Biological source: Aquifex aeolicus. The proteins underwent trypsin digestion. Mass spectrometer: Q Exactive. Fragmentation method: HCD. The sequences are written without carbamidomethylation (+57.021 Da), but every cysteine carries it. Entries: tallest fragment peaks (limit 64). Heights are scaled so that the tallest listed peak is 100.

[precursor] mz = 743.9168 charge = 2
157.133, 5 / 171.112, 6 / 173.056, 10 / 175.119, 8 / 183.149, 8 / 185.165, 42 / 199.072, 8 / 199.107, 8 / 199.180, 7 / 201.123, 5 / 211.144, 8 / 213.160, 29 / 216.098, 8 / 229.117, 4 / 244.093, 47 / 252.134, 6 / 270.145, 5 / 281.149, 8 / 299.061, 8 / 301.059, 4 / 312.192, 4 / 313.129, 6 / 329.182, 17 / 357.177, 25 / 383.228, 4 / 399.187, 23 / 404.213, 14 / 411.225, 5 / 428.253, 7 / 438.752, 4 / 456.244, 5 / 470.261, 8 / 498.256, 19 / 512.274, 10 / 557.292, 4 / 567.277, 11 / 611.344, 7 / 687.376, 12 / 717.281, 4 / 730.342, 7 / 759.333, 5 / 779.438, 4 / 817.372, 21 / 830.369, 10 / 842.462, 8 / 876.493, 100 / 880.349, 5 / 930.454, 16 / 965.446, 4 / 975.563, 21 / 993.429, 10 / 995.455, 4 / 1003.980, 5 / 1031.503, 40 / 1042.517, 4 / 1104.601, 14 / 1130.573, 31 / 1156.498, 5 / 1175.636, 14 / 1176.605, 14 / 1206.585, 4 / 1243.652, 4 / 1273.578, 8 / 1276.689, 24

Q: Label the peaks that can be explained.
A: 175.12 -> y1 +R, 779.44 -> y6, 876.49 -> y7 +P, 438.75 -> y7++, 975.56 -> y8 +V, 1104.60 -> y9 +E, 1175.64 -> y10 +A, 1276.69 -> y11 +T, 687.38 -> y12++ +P, 211.14 -> b2 +IP, 312.19 -> b3 +T, 383.23 -> b4 +A, 512.27 -> b5 +E, 611.34 -> b6 +V, 183.15 -> a2, 252.13 -> internal PTA-H2O, 270.15 -> internal PTA, 329.18 -> internal LTN, 399.19 -> internal PTAE, 498.26 -> internal PTAEV

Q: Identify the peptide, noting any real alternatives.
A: IPTAEVPLTNLYR [almost certain]

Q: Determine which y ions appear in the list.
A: y1, y6, y7, y8, y9, y10, y11 and y12.

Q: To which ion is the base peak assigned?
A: The ion y7 gives the peak at m/z 876.493; it corresponds to the last 7 residues (PLTNLYR), charge 1+.

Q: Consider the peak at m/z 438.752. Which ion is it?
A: What appears at m/z 438.752 is y7++, namely the last 7 residues (PLTNLYR), charge 2+.

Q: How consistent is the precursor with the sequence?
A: The theoretical value, m/z 743.9168, yields a relative error of -0.1 ppm.